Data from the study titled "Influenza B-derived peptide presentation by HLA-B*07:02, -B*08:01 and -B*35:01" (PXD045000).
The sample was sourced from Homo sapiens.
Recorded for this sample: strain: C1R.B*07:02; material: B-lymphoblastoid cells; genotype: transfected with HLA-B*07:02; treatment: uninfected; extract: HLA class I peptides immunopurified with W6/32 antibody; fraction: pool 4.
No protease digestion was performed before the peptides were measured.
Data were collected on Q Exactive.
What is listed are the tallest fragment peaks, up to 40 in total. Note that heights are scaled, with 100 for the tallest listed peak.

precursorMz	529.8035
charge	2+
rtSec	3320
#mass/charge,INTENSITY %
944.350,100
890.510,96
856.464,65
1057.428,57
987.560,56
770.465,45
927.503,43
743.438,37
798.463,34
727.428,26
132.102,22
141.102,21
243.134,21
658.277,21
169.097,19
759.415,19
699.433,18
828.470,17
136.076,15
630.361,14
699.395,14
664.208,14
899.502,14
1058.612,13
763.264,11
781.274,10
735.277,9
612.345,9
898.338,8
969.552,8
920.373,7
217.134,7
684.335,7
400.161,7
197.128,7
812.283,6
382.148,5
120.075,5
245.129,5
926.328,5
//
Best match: APFLRNVEL
Conf.: very high, 99%
Other possibilities: nothing close
PTMs: none; Precursor mass error: +0.4 ppm; Precursor neutral mass: 1057.592 Da
Annotated peaks:
ion	m/z
y1+	132.10
y5+	630.36
y6+	743.44
y7+	890.51
y8+	987.56
b2+	169.10
b6+	699.40
b7+	798.46
b8+	927.50
y2-H2O+	243.13
y5-H2O+	612.35
y8-H2O+	969.55
a2+	141.10
a7+	770.47
int. PF-CO	217.13
int. PF	245.13
int. PFLRNV	727.43